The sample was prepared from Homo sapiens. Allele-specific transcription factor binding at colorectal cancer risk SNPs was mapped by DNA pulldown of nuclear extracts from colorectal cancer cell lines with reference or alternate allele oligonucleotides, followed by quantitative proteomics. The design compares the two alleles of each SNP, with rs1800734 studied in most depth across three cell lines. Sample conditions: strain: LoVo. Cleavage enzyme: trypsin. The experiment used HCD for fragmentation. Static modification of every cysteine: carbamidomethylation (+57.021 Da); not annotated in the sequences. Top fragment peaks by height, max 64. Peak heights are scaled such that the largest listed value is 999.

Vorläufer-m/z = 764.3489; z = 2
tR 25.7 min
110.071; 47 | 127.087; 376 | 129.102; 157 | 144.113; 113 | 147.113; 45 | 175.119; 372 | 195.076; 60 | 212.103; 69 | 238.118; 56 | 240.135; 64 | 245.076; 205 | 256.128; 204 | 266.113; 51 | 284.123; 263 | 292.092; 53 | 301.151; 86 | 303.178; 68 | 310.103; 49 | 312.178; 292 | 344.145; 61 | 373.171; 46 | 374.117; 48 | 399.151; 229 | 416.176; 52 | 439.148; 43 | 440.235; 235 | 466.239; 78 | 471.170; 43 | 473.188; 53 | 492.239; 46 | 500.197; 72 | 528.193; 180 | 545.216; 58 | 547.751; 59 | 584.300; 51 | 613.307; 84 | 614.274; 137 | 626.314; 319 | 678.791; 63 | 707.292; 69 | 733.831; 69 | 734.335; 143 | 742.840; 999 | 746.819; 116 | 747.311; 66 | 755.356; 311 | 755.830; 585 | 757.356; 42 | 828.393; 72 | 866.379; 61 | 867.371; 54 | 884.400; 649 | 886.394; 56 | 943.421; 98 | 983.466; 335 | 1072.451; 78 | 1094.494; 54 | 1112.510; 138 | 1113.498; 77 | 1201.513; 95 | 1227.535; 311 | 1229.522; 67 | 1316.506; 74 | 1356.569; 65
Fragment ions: {"y1": 175.119, "y2": 312.178, "y3": 440.235, "y4": 626.314, "y5": 755.356, "y6": 884.400, "y7": 983.466, "y7++": 492.239, "y8": 1112.510, "y9": 1227.535, "y9++": 614.274, "y10": 1356.569, "y10++": 678.791, "b2": 301.151, "b3": 416.176, "b4": 545.216, "y6-H2O": 866.379, "y6-NH3": 867.371, "y8-H2O": 1094.494, "y8-H2O++": 547.751, "b2-NH3": 284.123, "b3-NH3": 399.151, "b4-NH3": 528.193, "a1": 144.113, "p-NH3++": 755.830, "int. ED": 245.076, "int. DEV": 344.145, "int. EDE": 374.117, "int. EDEV": 473.188, "imm. H": 110.071}
Peptide call: [+43.0058]-KEDEVEEWQHR
Chance of being right: 99%
Mods: carbamylation on the N-terminus
Theoretical neutral mass: 1526.6750 Da
Cleavages seen: 10 of 10
Protein match: Ezrin (EZR, P15311)
Observed mass: 1526.683 Da
Residues whose order the peaks leave open: none